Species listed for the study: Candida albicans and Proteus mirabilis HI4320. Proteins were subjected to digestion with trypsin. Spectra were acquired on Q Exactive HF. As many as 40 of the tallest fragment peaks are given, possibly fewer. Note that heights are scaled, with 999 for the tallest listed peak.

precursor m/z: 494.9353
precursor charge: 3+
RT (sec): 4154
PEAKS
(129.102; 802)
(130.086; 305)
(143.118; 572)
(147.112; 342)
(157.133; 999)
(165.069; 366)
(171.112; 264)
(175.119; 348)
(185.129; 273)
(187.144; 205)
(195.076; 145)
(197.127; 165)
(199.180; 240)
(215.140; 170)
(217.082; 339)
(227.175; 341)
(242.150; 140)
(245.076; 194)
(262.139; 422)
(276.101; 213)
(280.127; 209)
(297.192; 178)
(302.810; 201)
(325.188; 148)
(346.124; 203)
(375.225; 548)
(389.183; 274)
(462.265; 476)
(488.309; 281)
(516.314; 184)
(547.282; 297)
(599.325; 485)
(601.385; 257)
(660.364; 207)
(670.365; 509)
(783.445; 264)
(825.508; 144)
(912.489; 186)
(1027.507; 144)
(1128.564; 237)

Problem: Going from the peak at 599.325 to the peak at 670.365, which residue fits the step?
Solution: Gap 71.040: alanine (A), residue mass 71.037.

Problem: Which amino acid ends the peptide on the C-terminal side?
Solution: Arginine, i.e. R.

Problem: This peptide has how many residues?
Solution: A total of 14 residues.

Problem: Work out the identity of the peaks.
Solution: 175.119: y1; 462.265: y4; 599.325: y5; 670.365: y6; 783.445: y7; 912.489: y8; 1027.507: y9; 1128.564: y10; 185.129: b2; 242.150: b3; 157.133: a2; 346.124: int. TDE

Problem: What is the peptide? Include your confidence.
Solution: ALGLTDELAHSSIR
Confidence: confident
Not ruled out: none found

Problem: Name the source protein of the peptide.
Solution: Cysteine desulfurase IscS (iscS, B4EZU8, Proteus mirabilis), residues 341 to 354.

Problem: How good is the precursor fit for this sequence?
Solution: m/z calculated: 494.9352. Resulting error: +0.2 ppm.